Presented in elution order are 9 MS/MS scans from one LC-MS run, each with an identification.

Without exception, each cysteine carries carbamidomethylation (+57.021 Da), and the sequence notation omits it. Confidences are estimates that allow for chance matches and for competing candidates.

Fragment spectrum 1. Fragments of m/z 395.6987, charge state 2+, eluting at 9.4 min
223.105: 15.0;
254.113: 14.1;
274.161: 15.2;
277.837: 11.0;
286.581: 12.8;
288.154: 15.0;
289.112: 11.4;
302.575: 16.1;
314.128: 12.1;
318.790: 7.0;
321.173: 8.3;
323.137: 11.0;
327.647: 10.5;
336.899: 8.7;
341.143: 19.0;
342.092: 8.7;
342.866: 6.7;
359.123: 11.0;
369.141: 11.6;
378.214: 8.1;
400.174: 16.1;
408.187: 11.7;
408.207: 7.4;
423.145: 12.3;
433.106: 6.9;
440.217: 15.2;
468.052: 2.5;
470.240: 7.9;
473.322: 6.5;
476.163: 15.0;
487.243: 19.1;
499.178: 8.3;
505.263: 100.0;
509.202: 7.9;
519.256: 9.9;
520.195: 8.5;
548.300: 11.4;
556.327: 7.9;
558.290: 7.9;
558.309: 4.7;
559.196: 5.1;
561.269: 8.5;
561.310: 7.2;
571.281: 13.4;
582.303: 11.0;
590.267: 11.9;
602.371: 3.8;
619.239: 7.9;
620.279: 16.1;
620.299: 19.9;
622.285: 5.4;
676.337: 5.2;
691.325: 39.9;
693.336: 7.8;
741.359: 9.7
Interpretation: VADPSSSK
Reliability: confident, 99%
Peak labels: [(505.263, "y5"), (691.325, "y7"), (620.299, "y6"), (487.243, "y5-H2O"), (321.173, "y3"), (408.207, "y4")]

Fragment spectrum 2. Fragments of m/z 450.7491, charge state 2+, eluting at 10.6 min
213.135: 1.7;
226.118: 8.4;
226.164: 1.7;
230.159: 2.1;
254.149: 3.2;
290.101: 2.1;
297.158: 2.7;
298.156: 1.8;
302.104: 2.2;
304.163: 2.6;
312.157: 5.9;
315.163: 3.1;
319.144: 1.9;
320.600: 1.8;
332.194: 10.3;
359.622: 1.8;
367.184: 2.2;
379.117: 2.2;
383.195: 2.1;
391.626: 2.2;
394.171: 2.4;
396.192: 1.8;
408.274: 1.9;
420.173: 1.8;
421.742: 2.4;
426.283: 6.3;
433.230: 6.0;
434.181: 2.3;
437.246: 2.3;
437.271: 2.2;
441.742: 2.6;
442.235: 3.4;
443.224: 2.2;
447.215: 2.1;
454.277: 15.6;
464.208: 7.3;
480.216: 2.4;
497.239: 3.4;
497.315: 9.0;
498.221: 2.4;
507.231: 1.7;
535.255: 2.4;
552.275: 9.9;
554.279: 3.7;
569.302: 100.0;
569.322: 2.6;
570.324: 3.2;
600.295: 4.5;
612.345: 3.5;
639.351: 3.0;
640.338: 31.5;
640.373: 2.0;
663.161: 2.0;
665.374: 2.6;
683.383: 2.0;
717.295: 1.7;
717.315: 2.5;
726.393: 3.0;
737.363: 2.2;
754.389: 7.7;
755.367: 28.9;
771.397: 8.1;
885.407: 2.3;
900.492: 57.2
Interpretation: RTPVDANK
Reliability: probable, 95%
Peak labels: [(569.302, "b5"), (900.492, "precursor"), (640.338, "b6"), (454.277, "b4"), (332.194, "y3"), (552.275, "b5-NH3"), (754.389, "b7"), (426.283, "a4"), (312.157, "b6-NH3++"), (612.345, "a6"), (442.235, "precursor-NH3++"), (315.163, "y3-NH3"), (441.742, "precursor-H2O++"), (437.246, "b4-NH3"), (737.363, "b7-NH3"), (447.215, "y4"), (230.159, "a2"), (383.195, "PVDA internal")]

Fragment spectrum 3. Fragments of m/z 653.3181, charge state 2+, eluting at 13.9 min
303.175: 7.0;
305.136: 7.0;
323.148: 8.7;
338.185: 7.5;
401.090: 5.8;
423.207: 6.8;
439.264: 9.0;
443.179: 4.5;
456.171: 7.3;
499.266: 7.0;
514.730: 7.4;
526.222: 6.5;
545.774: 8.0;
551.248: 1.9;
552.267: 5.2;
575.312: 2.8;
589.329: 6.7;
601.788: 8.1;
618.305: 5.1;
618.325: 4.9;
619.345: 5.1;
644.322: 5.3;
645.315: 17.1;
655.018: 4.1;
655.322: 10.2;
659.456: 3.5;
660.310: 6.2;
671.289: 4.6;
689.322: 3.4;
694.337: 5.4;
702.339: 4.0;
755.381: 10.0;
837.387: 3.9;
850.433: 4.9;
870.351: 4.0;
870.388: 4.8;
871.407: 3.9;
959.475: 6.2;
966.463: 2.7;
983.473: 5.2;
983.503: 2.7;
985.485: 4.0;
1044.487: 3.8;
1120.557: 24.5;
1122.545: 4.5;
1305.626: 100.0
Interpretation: NAHLDHVGAESR
Reliability: probable, 90%
Peak labels: [(1120.557, "y10"), (755.381, "y7"), (323.148, "b3"), (305.136, "b3-H2O"), (644.322, "precursor-H2O++"), (552.267, "y10-NH3++"), (618.325, "y6"), (671.289, "b6-NH3"), (1044.487, "b10"), (966.463, "y9-NH3"), (983.503, "y9"), (551.248, "b5")]

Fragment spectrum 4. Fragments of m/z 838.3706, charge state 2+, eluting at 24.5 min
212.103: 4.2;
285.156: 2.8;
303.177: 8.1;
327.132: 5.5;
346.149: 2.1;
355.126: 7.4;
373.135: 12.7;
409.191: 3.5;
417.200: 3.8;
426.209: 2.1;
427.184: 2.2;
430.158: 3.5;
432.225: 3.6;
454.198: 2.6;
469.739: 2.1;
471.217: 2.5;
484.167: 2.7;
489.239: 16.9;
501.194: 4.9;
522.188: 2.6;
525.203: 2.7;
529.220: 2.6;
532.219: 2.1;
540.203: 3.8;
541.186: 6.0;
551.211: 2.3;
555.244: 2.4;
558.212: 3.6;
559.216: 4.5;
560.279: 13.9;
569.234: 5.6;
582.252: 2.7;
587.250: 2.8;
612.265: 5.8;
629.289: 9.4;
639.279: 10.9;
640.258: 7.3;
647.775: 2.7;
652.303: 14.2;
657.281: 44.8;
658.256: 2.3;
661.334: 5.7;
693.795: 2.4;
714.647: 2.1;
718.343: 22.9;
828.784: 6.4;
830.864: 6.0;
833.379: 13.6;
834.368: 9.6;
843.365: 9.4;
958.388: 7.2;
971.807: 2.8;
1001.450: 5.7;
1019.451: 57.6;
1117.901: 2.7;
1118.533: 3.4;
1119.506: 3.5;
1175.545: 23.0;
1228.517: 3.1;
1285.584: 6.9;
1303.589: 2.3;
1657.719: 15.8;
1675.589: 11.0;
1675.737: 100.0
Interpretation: ADGEQGVWDGTAGEQR
Reliability: confident, 99%
Peak labels: [(1675.737, "precursor"), (1019.451, "y9"), (657.281, "b7"), (1175.545, "y11"), (718.343, "y7"), (489.239, "y4"), (652.303, "y12++"), (560.279, "y5"), (833.379, "y8"), (373.135, "b4"), (639.279, "b7-H2O"), (843.365, "b8"), (629.289, "a7"), (303.177, "y2"), (355.126, "b4-H2O"), (640.258, "b7-NH3"), (958.388, "b9"), (1285.584, "y12-H2O"), (541.186, "b6-NH3"), (1001.450, "y9-H2O"), (661.334, "y6"), (501.194, "b5"), (540.203, "b6-H2O"), (432.225, "y3"), (558.212, "b6"), (430.158, "DGEQ internal"), (1118.533, "y10"), (285.156, "QGV internal"), (484.167, "b5-NH3"), (1303.589, "y12")]

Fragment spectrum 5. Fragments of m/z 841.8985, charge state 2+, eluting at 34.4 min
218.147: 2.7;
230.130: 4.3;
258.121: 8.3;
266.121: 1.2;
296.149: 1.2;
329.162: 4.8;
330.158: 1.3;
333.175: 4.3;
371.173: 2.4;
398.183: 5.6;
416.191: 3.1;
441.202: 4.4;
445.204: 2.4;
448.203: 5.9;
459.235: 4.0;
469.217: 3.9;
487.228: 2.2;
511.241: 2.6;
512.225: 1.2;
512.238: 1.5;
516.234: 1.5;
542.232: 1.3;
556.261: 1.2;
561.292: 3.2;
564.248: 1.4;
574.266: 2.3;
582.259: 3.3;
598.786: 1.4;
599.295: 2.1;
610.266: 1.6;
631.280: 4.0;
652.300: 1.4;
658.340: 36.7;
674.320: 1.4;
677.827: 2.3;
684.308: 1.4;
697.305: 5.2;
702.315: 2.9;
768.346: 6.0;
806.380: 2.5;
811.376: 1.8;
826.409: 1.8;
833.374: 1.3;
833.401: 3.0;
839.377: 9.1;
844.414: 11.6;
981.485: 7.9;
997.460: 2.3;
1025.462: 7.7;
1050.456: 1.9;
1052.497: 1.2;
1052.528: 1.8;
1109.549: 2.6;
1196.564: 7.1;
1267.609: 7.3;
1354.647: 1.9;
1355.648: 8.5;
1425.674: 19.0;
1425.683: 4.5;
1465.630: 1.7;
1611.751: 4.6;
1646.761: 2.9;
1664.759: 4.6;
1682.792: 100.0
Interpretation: AWASASGAHWPLDDAK
Reliability: confident, 99%
Peak labels: [(1682.792, "precursor"), (658.340, "y6"), (1425.674, "y14"), (844.414, "y7"), (839.377, "b9"), (258.121, "b2"), (981.485, "y8"), (1025.462, "b10"), (1267.609, "y12"), (1196.564, "y11"), (448.203, "y4"), (398.183, "b4-H2O"), (329.162, "b3"), (1611.751, "y15"), (333.175, "y3"), (230.130, "a2"), (459.235, "a5"), (631.280, "b7"), (469.217, "b5-H2O"), (561.292, "y5"), (416.191, "b4"), (702.315, "b8"), (218.147, "y2"), (1109.549, "y10"), (806.380, "y15++"), (997.460, "a10"), (677.827, "y13++"), (574.266, "b6"), (487.228, "b5"), (1354.647, "y13"), (826.409, "y7-H2O"), (1052.528, "y9"), (1465.630, "b14"), (512.238, "PLDDA internal"), (674.320, "a8"), (598.786, "y11++"), (684.308, "b8-H2O"), (833.374, "precursor-NH3++"), (556.261, "b6-H2O")]

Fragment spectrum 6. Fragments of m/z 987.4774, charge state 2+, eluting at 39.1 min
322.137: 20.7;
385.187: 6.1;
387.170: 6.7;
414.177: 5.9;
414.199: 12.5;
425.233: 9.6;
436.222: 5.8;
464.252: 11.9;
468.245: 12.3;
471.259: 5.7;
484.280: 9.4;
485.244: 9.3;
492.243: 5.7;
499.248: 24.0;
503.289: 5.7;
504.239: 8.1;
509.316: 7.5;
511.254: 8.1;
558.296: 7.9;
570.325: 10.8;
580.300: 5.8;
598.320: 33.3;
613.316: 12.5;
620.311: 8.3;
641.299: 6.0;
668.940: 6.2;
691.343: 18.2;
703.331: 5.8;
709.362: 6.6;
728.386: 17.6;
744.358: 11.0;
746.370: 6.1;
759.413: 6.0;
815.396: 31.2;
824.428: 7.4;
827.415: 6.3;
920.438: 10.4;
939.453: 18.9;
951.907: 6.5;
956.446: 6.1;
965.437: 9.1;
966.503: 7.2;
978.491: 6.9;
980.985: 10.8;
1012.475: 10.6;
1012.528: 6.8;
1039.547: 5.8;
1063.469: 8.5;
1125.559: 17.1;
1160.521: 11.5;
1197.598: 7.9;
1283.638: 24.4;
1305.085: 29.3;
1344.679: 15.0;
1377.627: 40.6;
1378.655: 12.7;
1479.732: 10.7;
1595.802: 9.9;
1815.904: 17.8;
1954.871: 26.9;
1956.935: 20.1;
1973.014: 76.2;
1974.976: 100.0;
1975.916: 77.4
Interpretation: SAYGLQASASVAEVYGWSK
Reliability: probable, 90%
Peak labels: [(1283.638, "y12"), (322.137, "b3"), (939.453, "y8"), (691.343, "b7"), (1815.904, "y17"), (1125.559, "y10"), (464.252, "a5"), (1479.732, "b15-H2O"), (1595.802, "y15"), (620.311, "b6"), (511.254, "y9-NH3++"), (978.491, "precursor-H2O++"), (492.243, "b5")]

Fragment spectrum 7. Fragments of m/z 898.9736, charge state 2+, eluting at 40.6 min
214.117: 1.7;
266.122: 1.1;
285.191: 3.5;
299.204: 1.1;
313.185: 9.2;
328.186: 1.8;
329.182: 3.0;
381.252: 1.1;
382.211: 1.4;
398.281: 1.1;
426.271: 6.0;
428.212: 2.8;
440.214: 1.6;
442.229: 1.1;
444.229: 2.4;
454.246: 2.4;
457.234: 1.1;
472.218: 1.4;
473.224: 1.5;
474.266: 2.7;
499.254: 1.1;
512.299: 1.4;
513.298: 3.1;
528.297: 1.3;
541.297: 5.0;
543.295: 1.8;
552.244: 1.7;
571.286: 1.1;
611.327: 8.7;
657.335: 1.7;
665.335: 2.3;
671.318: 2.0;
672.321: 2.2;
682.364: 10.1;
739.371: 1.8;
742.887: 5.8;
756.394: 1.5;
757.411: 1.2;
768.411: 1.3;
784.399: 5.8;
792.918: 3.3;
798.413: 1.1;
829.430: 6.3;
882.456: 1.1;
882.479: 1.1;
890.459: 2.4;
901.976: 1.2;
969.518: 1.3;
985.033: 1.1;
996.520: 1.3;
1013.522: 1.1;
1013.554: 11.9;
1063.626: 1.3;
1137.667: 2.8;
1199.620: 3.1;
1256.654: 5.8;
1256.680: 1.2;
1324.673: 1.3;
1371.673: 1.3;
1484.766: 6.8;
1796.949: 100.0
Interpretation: GGVVIDGWIAFAHQQAK
Reliability: confident, 99%
Peak labels: [(1796.949, "precursor"), (1013.554, "y9"), (682.364, "y6"), (313.185, "b4"), (611.327, "y5"), (1484.766, "y13"), (829.430, "y7"), (426.271, "b5"), (742.887, "y13++"), (1256.654, "y11"), (784.399, "b8"), (541.297, "b6"), (285.191, "a4"), (1199.620, "y10"), (329.182, "y3-NH3"), (474.266, "y4"), (890.459, "precursor-NH3++"), (665.335, "y6-NH3"), (328.186, "VID internal"), (214.117, "b3"), (472.218, "IDGW internal"), (1371.673, "y12"), (996.520, "y9-NH3"), (442.229, "y8-NH3++"), (457.234, "y4-NH3")]

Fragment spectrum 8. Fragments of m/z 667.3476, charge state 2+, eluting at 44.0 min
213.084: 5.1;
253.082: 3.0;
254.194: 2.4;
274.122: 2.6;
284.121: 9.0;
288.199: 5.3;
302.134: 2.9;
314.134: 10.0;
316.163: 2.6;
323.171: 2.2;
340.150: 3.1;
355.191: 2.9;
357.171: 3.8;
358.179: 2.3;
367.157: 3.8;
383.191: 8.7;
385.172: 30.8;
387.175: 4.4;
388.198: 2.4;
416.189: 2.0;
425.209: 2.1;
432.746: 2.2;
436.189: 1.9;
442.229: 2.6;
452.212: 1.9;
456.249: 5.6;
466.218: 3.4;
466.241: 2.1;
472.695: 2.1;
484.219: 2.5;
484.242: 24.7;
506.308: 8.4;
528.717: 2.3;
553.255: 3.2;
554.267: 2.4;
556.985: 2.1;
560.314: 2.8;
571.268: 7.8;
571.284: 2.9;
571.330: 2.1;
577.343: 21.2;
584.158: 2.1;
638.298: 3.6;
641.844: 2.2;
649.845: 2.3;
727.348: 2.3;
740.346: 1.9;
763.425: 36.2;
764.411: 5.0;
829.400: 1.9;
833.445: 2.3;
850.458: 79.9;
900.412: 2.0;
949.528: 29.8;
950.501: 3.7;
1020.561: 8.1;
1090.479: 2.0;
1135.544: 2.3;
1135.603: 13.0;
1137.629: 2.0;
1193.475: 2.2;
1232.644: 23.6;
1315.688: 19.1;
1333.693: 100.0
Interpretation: TPDAVSWAAFLR
Reliability: confident, 99%
Peak labels: [(1333.693, "precursor"), (850.458, "y7"), (763.425, "y6"), (385.172, "b4"), (949.528, "y8"), (484.242, "b5"), (1232.644, "y11"), (577.343, "y5"), (314.134, "b3"), (284.121, "PDA internal"), (383.191, "PDAV internal"), (506.308, "y4"), (1020.561, "y9"), (571.268, "b6"), (288.199, "y2"), (367.157, "b4-H2O"), (560.314, "y5-NH3")]

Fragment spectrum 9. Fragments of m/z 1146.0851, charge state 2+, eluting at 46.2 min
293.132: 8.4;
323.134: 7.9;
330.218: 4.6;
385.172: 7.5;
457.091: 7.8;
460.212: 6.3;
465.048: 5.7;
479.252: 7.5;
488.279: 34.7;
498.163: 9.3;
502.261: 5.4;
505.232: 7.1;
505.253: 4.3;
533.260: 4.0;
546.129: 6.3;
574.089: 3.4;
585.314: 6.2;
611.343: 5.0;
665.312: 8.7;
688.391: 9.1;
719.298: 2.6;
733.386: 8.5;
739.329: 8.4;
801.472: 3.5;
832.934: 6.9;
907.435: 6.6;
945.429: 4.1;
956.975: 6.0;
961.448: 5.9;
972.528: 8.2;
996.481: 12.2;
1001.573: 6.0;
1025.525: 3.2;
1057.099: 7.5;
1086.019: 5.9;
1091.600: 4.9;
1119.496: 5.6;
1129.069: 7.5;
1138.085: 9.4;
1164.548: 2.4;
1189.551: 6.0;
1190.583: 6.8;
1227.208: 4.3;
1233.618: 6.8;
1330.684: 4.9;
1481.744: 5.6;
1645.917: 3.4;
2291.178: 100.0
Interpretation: YQGGVGVNWDITEALSLGVNAK
Reliability: probable, 90%
Peak labels: [(488.279, "y5"), (688.391, "y7"), (505.232, "b5"), (1001.573, "y10"), (1189.551, "b11"), (961.448, "b9"), (1330.684, "y13"), (801.472, "y8")]

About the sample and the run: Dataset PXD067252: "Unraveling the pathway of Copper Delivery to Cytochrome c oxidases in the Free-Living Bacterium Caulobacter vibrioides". The origin of the sample is Caulobacter vibrioides NA1000. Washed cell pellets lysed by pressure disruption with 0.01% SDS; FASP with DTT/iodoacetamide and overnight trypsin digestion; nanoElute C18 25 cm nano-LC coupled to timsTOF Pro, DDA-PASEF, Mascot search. Sample details: strain: NA1000; material: whole cells. Proteolytic enzyme: trypsin. Instrument for these spectra: timsTOF Pro.